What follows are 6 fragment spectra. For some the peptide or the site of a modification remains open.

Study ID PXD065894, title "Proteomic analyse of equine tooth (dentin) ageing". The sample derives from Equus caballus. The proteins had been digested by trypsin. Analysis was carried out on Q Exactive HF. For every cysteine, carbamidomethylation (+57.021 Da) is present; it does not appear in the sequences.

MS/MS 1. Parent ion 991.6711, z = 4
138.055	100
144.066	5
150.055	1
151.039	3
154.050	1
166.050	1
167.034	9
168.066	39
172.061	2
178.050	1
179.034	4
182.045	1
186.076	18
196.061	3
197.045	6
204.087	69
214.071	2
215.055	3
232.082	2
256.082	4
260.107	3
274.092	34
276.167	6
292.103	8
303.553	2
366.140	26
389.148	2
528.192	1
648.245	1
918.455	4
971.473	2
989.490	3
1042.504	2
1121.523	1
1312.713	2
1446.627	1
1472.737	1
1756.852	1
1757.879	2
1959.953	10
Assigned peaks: 276.167 is y2; 260.107 is b2; 648.245 is b5; 971.473 is b8; 1042.504 is b9; 138.055 is oxonium HexNAc fragment; 144.066 is oxonium HexNAc fragment; 168.066 is oxonium HexNAc-2H2O; 186.076 is oxonium HexNAc-H2O; 204.087 is oxonium HexNAc; 274.092 is oxonium NeuAc-H2O; 292.103 is oxonium NeuAc; 366.140 is oxonium HexHexNAc; 528.192 is oxonium Hex2HexNAc; 1756.852 is Y0; 1959.953 is Y1; 389.148 is int(CLD)
ID: VCLDCPLLAPLN(+2204.77)DTR as its M+2 isotope
P(correct): 0.90
Molecular formula: C158H261N27O85S2; Protein: Alpha-2-HS-glycoprotein (AHSG, A0A5F5Q0V8); Location: 144-158; Taxon: Equus caballus

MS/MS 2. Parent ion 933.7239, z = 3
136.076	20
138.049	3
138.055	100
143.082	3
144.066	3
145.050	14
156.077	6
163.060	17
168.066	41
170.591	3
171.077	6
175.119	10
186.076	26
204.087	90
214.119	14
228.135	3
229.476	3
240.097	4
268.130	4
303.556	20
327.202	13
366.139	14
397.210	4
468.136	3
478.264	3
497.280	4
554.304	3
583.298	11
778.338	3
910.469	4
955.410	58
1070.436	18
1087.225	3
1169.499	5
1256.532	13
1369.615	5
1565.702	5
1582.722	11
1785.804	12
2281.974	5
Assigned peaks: 175.119 is y1; 583.298 is y4; 955.410 is y7; 1070.436 is y8; 1169.499 is y9; 1256.532 is y10; 1369.615 is y11; 214.119 is b2; 327.202 is b3; 397.210 is b4-NH3; 138.055 is oxonium HexNAc fragment; 144.066 is oxonium HexNAc fragment; 168.066 is oxonium HexNAc-2H2O; 186.076 is oxonium HexNAc-H2O; 204.087 is oxonium HexNAc; 366.139 is oxonium HexHexNAc; 1582.722 is Y0; 1785.804 is Y1; 228.135 is int(NL)
ID: VN(+1216.42)LSVDPCDNFFR
P(correct): 0.90
Molecular formula: C115H179N21O57S; Protein: Phosphate regulating endopeptidase X-linked (PHEX, F6ZQA0); Location: 70-82; Taxon: Equus caballus

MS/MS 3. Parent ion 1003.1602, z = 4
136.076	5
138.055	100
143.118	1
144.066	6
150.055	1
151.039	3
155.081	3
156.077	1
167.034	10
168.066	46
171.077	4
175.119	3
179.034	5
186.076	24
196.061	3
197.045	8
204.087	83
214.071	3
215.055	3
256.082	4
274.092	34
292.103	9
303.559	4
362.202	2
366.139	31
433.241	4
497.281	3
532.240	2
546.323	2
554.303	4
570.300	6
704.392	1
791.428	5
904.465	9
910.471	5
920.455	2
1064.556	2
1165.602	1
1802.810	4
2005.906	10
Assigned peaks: 362.202 is y3; 433.241 is y4; 546.323 is y5; 704.392 is y7; 791.428 is y8; 1064.556 is y11; 1165.602 is y12; 138.055 is oxonium HexNAc fragment; 144.066 is oxonium HexNAc fragment; 168.066 is oxonium HexNAc-2H2O; 186.076 is oxonium HexNAc-H2O; 204.087 is oxonium HexNAc; 274.092 is oxonium NeuAc-H2O; 292.103 is oxonium NeuAc; 366.139 is oxonium HexHexNAc; 1802.810 is Y0; 2005.906 is Y1
ID: DFN(+2204.77)CTTSSVSSALANTK as its M+2 isotope
P(correct): 0.90
Molecular formula: C157H255N27O91S; Protein: Histidine-rich glycoprotein (hrg, A0A915VF08); Location: 126-142; Taxon: Equus caballus

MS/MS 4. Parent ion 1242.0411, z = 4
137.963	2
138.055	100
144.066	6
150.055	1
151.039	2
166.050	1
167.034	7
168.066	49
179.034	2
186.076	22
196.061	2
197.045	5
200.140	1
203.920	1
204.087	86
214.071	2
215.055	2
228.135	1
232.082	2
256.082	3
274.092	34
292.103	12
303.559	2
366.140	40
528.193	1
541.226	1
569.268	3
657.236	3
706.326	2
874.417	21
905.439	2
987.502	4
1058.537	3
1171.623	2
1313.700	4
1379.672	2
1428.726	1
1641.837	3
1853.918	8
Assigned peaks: no ion series assigned
ID: no confident match

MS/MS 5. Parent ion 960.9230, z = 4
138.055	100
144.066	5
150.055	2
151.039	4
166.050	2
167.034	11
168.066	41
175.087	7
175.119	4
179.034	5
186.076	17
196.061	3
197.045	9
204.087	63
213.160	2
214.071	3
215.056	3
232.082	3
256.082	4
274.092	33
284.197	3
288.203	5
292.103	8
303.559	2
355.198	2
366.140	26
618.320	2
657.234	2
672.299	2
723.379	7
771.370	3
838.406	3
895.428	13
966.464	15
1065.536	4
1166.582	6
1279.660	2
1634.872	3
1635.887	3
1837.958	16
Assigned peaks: 175.119 is y1; 288.203 is y2; 618.320 is y5; 213.160 is b2; 284.197 is b3; 138.055 is oxonium HexNAc fragment; 144.066 is oxonium HexNAc fragment; 168.066 is oxonium HexNAc-2H2O; 186.076 is oxonium HexNAc-H2O; 204.087 is oxonium HexNAc; 274.092 is oxonium NeuAc-H2O; 292.103 is oxonium NeuAc; 366.140 is oxonium HexHexNAc; 657.234 is oxonium HexHexNAcNeuAc; 1634.872 is Y0; 1837.958 is Y1; 1635.887 is Y0 13C
ID: VLAITYLN(+2204.77)ESQDLR as its M+1 isotope
P(correct): 0.90
Molecular formula: C156H255N25O85; Protein: Histidine-rich glycoprotein (hrg, A0A915VF08); Location: 110-123; Taxon: Equus caballus

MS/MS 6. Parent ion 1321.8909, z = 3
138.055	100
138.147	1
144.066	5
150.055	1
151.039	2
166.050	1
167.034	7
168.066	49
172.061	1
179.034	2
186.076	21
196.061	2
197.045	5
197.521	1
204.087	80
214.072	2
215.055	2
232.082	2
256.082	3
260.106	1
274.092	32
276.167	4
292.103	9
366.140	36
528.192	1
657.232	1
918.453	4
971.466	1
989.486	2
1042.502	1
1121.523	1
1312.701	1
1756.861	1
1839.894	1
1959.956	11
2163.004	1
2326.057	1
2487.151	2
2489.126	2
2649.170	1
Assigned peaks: 276.167 is y2; 260.106 is b2; 971.466 is b8; 1042.502 is b9; 138.055 is oxonium HexNAc fragment; 144.066 is oxonium HexNAc fragment; 168.066 is oxonium HexNAc-2H2O; 186.076 is oxonium HexNAc-H2O; 204.087 is oxonium HexNAc; 274.092 is oxonium NeuAc-H2O; 292.103 is oxonium NeuAc; 366.140 is oxonium HexHexNAc; 528.192 is oxonium Hex2HexNAc; 657.232 is oxonium HexHexNAcNeuAc; 1756.861 is Y0; 1959.956 is Y1; 2163.004 is Y2; 2487.151 is Y4; 2649.170 is Y5
ID: VCLDCPLLAPLN(+2204.77)DTR as its M+2 isotope
P(correct): 0.90
Molecular formula: C158H261N27O85S2; Protein: Alpha-2-HS-glycoprotein (AHSG, A0A5F5Q0V8); Location: 144-158; Taxon: Equus caballus